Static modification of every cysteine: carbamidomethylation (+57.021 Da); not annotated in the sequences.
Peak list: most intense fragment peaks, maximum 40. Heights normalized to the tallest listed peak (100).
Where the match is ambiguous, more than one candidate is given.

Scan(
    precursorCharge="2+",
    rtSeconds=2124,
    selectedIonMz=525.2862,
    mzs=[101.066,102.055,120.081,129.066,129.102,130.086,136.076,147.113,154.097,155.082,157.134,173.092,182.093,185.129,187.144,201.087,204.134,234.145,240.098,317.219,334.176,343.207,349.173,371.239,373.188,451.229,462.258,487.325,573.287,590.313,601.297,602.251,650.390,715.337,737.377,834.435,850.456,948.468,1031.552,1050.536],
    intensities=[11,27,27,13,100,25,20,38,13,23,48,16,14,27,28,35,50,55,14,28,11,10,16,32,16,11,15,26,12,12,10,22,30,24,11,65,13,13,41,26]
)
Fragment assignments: 147.113: y1 +K | 204.134: y2 +G | 317.219: y3 +L | 487.325: y5 +GL | 650.390: y6 +Y | 129.102: y1-H2O | 130.086: y1-NH3 | 182.093: b2-H2O | 715.337: b7-H2O | 334.176: internal YGL | 102.055: immonium E | 136.076: immonium Y
Candidate: QAAEYGLLGK
How sure: 99%
Formula: C47H76N12O15
Intensity explained: 38%
Bond coverage: 5 of 9
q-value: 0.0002
Neutral mass: 1048.558 Da
Residues whose order the peaks leave open: Q1-E4, G6-L7
Apparently also in the isolation window: LAEQGKNPFQLDSK/3 at m/z 525.61, with 185.129: b2 | 234.145: y2 | 349.173: y3 | 462.258: y4 | 590.313: y5 | 834.435: y7

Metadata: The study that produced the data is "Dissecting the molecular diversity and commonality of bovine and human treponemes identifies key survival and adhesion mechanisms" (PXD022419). Sample conditions: organism: Treponema pedis; material: cell pellet. Peptides were produced with trypsin as the protease. Recorded on Q Exactive.